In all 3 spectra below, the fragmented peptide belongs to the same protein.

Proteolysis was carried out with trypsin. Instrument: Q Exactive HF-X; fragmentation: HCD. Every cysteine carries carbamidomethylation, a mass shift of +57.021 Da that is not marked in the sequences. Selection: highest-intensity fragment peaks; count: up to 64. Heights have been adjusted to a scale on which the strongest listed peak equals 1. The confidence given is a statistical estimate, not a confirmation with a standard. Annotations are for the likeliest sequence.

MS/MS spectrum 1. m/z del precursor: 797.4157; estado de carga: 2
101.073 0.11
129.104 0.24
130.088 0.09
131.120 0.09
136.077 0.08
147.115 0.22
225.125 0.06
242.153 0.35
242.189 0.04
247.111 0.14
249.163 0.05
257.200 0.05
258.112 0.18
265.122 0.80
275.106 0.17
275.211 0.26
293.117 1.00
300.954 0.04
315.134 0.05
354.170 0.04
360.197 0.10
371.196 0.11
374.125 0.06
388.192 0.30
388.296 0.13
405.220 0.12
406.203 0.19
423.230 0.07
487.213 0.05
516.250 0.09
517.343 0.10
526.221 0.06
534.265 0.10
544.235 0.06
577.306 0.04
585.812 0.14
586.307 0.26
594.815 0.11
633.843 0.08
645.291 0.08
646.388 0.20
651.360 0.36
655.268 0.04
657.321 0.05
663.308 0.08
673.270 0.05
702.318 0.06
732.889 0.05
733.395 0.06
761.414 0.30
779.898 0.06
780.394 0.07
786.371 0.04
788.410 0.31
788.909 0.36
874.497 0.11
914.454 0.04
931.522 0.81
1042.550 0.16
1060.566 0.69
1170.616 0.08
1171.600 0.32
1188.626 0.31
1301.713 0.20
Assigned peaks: 147.12 is y1 +K; 275.21 is y2 +K; 388.30 is y3 +I; 517.34 is y4 +E; 646.39 is y5 +E; 761.41 is y6 +D; 874.50 is y7 +I; 931.52 is y8 +G; 1060.57 is y9 +E; 1188.63 is y10 +Q; 594.82 is y10 2+; 1301.71 is y11 +L; 651.36 is y11 2+; 732.89 is y12 2+ +Y; 293.12 is b2 +EY; 406.20 is b3 +L; 534.27 is b4 +Q; 663.31 is b5 +E; 129.10 is y1-H2O; 130.09 is y1-NH3; 257.20 is y2-H2O; 1042.55 is y9-H2O; 1170.62 is y10-H2O; 1171.60 is y10-NH3; 585.81 is y10-H2O 2+; 586.31 is y10-NH3 2+; 275.11 is b2-H2O; 388.19 is b3-H2O; 516.25 is b4-H2O; 645.29 is b5-H2O; 702.32 is b6-H2O; 265.12 is a2; 788.41 is precursor-H2O 2+; 242.15 is int LQ; 242.19 is int IK; 258.11 is int QE; 315.13 is int QEG; 371.20 is int LQE; 374.13 is int DEE; 405.22 is int YLQ; 487.21 is int IDEE; 101.07 is Q immonium; 136.08 is Y immonium; 733.40 is y12 2+ M+1; 788.91 is precursor-H2O 2+ M+1
Likeliest peptide: EYLQEGIDEEIKK
Certainty: almost certain, 99%

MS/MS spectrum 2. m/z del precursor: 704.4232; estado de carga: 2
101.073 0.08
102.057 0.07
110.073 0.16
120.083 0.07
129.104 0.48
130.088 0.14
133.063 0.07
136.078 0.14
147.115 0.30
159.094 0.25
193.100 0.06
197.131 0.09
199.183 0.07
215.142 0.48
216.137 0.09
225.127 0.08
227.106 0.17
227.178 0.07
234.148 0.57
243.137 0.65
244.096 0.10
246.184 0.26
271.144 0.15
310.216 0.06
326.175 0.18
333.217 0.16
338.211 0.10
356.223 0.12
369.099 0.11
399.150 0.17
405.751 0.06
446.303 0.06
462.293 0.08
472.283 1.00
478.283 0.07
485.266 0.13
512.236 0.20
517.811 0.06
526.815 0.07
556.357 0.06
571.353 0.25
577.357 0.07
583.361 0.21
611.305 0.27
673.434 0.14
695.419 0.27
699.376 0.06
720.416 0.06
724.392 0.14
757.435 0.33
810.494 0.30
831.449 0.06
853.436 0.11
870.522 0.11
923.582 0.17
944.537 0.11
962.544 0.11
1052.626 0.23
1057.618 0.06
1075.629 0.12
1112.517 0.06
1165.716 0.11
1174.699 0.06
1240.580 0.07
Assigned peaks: 147.12 is y1 +K; 234.15 is y2 +S; 333.22 is y3 +V; 446.30 is y4 +L; 673.43 is y6 +NL; 810.49 is y7 +H; 405.75 is y7 2+; 923.58 is y8 +L; 462.29 is y8 2+; 1052.63 is y9 +E; 526.82 is y9 2+; 1165.72 is y10 +I; 583.36 is y10 2+; 243.14 is b2 +EL; 356.22 is b3 +I; 485.27 is b4 +E; 962.54 is b8; 1075.63 is b9 +L; 1174.70 is b10 +V; 129.10 is y1-H2O; 130.09 is y1-NH3; 216.14 is y2-H2O; 517.81 is y9-H2O 2+; 225.13 is b2-H2O; 338.21 is b3-H2O; 831.45 is b7-H2O; 944.54 is b8-H2O; 1057.62 is b9-H2O; 102.06 is a1; 215.14 is a2; 695.42 is precursor-H2O 2+; 199.18 is int LI-CO; 227.18 is int LI; 478.28 is int LHNL; 110.07 is H immonium
Likeliest peptide: ELIELHNLLVSK
Certainty: almost certain, 99%
Apparently also in the isolation window: TCHIVLEGSDQLWVPEVK [z=3] - 246.18 is y2; 399.15 is b3; 472.28 is y4; 512.24 is b4; 571.35 is y5; 611.31 is b5; 724.39 is b6; 757.44 is y6; 853.44 is b7; 870.52 is y7; 1112.52 is b10; 1240.58 is b11

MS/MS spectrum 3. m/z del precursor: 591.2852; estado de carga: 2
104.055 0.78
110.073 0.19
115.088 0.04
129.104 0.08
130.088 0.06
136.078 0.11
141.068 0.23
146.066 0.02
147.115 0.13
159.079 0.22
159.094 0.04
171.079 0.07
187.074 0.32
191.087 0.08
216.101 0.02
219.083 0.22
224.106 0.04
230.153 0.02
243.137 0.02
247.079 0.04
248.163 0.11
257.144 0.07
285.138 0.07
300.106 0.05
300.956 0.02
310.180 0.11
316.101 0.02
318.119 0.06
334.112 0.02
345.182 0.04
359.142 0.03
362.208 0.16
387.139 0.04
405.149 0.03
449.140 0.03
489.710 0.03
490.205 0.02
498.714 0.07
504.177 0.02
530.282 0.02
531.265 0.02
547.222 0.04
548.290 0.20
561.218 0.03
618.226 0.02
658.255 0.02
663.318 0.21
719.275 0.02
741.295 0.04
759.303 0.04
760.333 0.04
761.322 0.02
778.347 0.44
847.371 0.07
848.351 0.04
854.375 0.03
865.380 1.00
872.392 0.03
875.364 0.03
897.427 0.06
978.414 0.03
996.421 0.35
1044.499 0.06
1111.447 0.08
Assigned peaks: 147.12 is y1 +K; 310.18 is y2 +Y; 897.43 is y7; 1044.50 is y8 +F; 285.14 is b2 +HF; 658.26 is b5 +DEE; 759.30 is b6 +T; 872.39 is b7 +I; 129.10 is y1-H2O; 130.09 is y1-NH3; 741.30 is b6-H2O; 854.38 is b7-H2O; 257.14 is a2; 110.07 is H immonium; 136.08 is Y immonium
Likeliest peptide: HFDEETIYK
Certainty: almost certain, 99%
Apparently also in the isolation window: ADMSDDWNTK [z=2] - 187.07 is b2; 248.16 is y2; 362.21 is y3; 405.15 is b4; 548.29 is y4; 663.32 is y5; 778.35 is y6; 865.38 is y7; 996.42 is y8; 1111.45 is y9

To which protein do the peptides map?
Glutamyl-tRNA(Gln) amidotransferase subunit A (gatA, A0AAW9K2H9, Carnobacterium maltaromaticum).

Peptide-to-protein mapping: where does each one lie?
ELIELHNLLVSK (7-18), EYLQEGIDEEIKK (264-276), HFDEETIYK (458-466).

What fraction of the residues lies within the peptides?
The peptides include 34 of the 484 residues of the protein (7%).